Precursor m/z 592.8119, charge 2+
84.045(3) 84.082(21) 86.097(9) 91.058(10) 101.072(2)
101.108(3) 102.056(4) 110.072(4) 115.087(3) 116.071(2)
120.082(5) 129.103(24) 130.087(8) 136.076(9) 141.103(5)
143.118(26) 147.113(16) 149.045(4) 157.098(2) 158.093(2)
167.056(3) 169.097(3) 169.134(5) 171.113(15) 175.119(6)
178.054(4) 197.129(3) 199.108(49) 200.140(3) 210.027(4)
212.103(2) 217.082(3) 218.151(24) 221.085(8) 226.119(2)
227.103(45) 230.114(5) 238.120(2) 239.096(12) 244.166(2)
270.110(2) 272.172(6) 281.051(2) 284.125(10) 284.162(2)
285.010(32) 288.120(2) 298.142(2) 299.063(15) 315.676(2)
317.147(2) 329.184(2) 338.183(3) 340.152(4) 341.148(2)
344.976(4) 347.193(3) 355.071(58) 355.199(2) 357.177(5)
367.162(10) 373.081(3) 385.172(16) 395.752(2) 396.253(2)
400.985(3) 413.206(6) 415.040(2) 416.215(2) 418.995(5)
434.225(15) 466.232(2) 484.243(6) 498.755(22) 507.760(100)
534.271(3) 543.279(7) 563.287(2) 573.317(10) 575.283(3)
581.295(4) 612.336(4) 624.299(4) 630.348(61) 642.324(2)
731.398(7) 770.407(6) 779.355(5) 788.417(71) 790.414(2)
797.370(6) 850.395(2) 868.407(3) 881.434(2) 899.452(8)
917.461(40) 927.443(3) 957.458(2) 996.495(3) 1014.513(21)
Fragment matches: 84.05 is Imm-E-H2O; 84.08 is Imm-K-NH3; 101.11 is Imm-K; 102.06 is Imm-E; 129.10 is y1-H2O; 130.09 is y1-NH3; 141.10 is int(AP-CO); 143.12 is a2; 147.11 is y1; 169.10 is int(AP); 169.13 is int(PV-CO); 171.11 is b2; 197.13 is int(PV); 199.11 is int(TP); 200.14 is y2-H2O; 217.08 is int(SE); 218.15 is y2; 227.10 is int(PE); 270.11 is int(EGT-H2O); 284.13 is int(PEG); 284.16 is int(PVS); 288.12 is int(EGT); 298.14 is int(APE); 315.68 is y6 2+; 329.18 is y3-H2O; 347.19 is y3; 355.20 is int(GTPV); 385.17 is int(PEGT); 413.21 is int(PVSE); 416.22 is y4-H2O; 434.23 is y4; 484.24 is int(PVSEA); 498.76 is y10-H2O 2+; 507.76 is y10 2+; 534.27 is y11-H2O 2+; 543.28 is y11 2+; 581.30 is int(PEGTPV); 612.34 is y6-H2O; 630.35 is y6; 731.40 is y7; 770.41 is y8-H2O; 788.42 is y8; 899.45 is y9-H2O; 917.46 is y9; 996.50 is y10-H2O; 1014.51 is y10
Assignment: VAPEGTPVSEAK
Conf.: 99%
Modified residues: none | Monoisotopic mass: 1183.6085 Da | Precursor error: +0.7 ppm | Matched intensity: 69% | Protein match: Tetratricopeptide repeat protein 1 (FUG_LOCUS245041, A0A2H3G2J9) | Species: Gibberella zeae | Precursor neutral mass: 1183.609 Da

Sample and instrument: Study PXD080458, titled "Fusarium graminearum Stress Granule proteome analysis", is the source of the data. Derived from Fusarium graminearum. Conditions of this sample: extract: stress granule-enriched fraction. Digestion: trypsin. Instrument of acquisition: Q Exactive.